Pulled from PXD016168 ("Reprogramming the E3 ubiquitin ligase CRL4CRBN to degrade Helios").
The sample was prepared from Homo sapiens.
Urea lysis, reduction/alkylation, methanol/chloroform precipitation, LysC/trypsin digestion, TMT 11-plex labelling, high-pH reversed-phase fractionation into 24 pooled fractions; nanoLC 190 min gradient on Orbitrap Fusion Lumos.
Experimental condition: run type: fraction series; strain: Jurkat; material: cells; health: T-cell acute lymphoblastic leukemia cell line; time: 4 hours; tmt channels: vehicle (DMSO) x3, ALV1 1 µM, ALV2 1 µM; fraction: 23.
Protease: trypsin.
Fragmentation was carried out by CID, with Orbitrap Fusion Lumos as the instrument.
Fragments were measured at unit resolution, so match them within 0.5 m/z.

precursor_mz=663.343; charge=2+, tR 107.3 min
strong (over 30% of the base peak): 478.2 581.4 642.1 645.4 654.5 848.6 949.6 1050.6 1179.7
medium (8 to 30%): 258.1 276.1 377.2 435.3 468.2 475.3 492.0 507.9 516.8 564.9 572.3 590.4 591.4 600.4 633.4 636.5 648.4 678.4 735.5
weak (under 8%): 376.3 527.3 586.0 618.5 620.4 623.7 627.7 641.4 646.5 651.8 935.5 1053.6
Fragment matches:
  258.1 y2-18
  276.1 y2
  377.2 y3 or b1
  478.2 y4
  591.4 y5 or b3
  648.4 y6
  654.5 precursor-18(2+)
  678.4 b4
  735.5 y7 or b5
  848.6 b6
  949.6 y9 or b7
  1050.6 b8
  1179.7 b9
Proposed sequence: [+229.1629]-FDVSGLTTEQ
Probability correct: 99%
Other possibilities: nothing close
Molecular formula: C55[13C]4H93N12[15N]O21
Intensity explained: 49%
Bonds covered: 4 of 9
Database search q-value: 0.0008
Protein match: Exopolyphosphatase PRUNE1 (PRUNE1, Q86TP1)
Residues: 223-232
Neutral mass: 1324.671 Da
Cleavage: one end was not made by the enzyme
Stretches of unproven order: F1-S4, G5-L6